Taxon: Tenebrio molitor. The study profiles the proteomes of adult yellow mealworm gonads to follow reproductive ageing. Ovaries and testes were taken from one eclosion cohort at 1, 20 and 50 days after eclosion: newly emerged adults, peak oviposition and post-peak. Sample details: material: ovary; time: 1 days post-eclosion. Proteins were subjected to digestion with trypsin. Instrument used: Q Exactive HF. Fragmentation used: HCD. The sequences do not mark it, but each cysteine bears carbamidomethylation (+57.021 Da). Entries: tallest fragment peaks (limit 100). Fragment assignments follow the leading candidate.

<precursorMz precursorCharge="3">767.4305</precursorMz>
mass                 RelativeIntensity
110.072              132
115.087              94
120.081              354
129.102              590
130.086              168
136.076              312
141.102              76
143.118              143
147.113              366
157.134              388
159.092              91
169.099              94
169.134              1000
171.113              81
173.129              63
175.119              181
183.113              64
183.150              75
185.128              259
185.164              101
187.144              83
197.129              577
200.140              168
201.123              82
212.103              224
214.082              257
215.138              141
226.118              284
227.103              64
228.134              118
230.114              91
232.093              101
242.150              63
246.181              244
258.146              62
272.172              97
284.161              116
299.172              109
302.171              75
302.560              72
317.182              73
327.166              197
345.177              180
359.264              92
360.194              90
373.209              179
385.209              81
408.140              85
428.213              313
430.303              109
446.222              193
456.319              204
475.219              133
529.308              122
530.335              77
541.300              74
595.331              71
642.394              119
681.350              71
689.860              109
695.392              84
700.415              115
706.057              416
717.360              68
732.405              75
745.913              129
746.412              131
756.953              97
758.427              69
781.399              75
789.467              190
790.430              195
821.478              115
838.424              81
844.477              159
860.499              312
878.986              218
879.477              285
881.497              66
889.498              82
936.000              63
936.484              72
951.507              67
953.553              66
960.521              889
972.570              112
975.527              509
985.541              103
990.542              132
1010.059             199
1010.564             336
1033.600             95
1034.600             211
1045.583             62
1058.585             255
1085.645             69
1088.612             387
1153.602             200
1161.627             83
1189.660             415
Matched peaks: 147.113 = y1 +K | 246.181 = y2 +V | 359.264 = y3 +I | 430.303 = y4 +A | 844.477 = y8 | 972.570 = y9 +K | 1085.645 = y10 +L | 700.415 = y13(2+) +GEK | 756.953 = y14(2+) +L | 821.478 = y15(2+) +E | 878.986 = y16(2+) +D | 960.521 = y17(2+) +Y | 1010.059 = y18(2+) +V | 1058.585 = y19(2+) +P | 706.057 = y19(3+) | 185.128 = b2 +LA | 936.000 = b17(2+) | 129.102 = y1-H2O | 130.086 = y1-NH3 | 951.507 = y17-H2O(2+) | 157.134 = a2 | 242.150 = int. AVA | 360.194 = int. PVY | 408.140 = int. YDE | 475.219 = int. PVYD | 136.076 = imm Y | 1010.564 = y18(2+) iso1
Suggested sequence: LAPVYDELGEKLKDEAVAIVK
Confidence: firm, 99%
Modified residues: none; Explained intensity: 34%; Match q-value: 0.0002; From protein: Xaa-Pro dipeptidase (GEV33_007111, A0A8J6HBC0); Species: Tenebrio molitor; Precursor neutral mass: 2299.270 Da